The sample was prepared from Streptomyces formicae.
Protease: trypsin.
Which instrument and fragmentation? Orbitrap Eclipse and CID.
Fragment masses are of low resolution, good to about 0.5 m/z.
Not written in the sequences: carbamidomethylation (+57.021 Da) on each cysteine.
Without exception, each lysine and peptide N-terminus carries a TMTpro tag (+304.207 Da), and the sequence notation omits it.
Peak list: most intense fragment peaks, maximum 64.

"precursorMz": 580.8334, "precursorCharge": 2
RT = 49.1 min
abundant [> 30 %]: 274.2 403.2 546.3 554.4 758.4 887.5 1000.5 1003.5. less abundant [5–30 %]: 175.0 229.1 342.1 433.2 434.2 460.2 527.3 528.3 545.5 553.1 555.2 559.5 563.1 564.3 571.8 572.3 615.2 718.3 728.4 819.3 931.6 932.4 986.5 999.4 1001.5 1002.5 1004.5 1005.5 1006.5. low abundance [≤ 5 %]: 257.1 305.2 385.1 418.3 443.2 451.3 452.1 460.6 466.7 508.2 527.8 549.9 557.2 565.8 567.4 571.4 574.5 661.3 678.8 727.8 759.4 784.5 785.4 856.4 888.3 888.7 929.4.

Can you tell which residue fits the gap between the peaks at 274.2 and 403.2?
The peaks are 129.0 apart, matching glutamate (E) with residue mass 129.0.

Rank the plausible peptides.
QLPDEVR 0.98

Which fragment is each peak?
y1 +R at 175.0, y2 +V at 274.2, y3 +E at 403.2, y5 +PD at 615.2, y6 +L at 728.4, b1 +Q at 433.2, b2 +L at 546.3, b4 +PD at 758.4, b5 +E at 887.5, b6 +V at 986.5, y2-NH3 at 257.1, y3-H2O at 385.1, b2-H2O at 528.3, prec-H2O^2 at 571.8, b4 M+1 at 759.4, b5 M+1 at 888.3